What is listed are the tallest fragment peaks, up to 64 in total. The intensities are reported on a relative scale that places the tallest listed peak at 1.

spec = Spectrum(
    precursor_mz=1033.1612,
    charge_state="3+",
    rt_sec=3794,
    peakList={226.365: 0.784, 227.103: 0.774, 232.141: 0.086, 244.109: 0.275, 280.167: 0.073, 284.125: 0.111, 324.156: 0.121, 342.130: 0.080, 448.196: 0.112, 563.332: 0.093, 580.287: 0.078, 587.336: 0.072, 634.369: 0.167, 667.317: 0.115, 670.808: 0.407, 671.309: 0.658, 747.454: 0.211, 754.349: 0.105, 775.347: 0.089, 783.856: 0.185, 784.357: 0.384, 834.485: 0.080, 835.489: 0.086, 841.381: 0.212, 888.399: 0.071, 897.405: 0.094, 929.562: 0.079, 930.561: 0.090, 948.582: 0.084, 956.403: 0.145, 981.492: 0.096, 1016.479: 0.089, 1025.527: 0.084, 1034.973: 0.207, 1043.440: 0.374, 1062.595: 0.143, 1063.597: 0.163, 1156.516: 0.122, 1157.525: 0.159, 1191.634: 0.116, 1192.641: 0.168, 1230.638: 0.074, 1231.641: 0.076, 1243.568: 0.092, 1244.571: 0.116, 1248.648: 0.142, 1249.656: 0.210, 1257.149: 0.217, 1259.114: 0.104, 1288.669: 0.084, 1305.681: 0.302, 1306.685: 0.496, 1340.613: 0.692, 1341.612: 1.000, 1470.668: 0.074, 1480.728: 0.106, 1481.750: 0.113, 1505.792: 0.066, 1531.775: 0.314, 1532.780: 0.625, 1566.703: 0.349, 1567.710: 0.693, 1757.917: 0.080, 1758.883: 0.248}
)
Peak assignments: 1341.612 y14+i | 1340.613 y14 | 671.309 y14(2+)+i | 670.808 y14(2+) | 1043.440 y11 | 1566.703 y16 | 1531.775 b15 | 1305.681 b13 | 841.381 y9 | 747.454 b7 | 783.856 y16(2+) | 1192.641 b11+i | 634.369 b6 | 1063.597 b10+i | 1157.525 y12+i | 956.403 y10 | 1062.595 b10 | 1156.516 y12 | 324.156 internal-PEP | 1191.634 b11 | 667.317 y7 | 284.125 internal-GPE | 754.349 y8 | 563.332 b5 | 930.561 b9-H2O+i | 775.347 y16-NH3(2+) | 232.141 y2 | 835.489 b8+i | 834.485 b8 | 929.562 b9-H2O | 580.287 y6 | 1231.641 b12-NH3 | 888.399 y18-NH3(2+)
Hits: {"AQLLHALSLDEGGPEPEPSLSDSSSGGSFGR": "99%"}
Chemical formula: C131H205N37O50
Theoretical neutral mass: 3096.4636 Da
Error: -0.6 ppm
Share of listed intensity explained: 52%
Protein: NEDD4-binding protein 3 (N4BP3, O15049)
Protein's organism: Homo sapiens
Observed mass: 3096.462 Da

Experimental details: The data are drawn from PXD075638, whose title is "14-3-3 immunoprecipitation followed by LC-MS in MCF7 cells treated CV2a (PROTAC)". The specimen is from Homo sapiens. Digestion: trypsin. Recorded with HCD fragmentation (instrument: Orbitrap Exploris 480).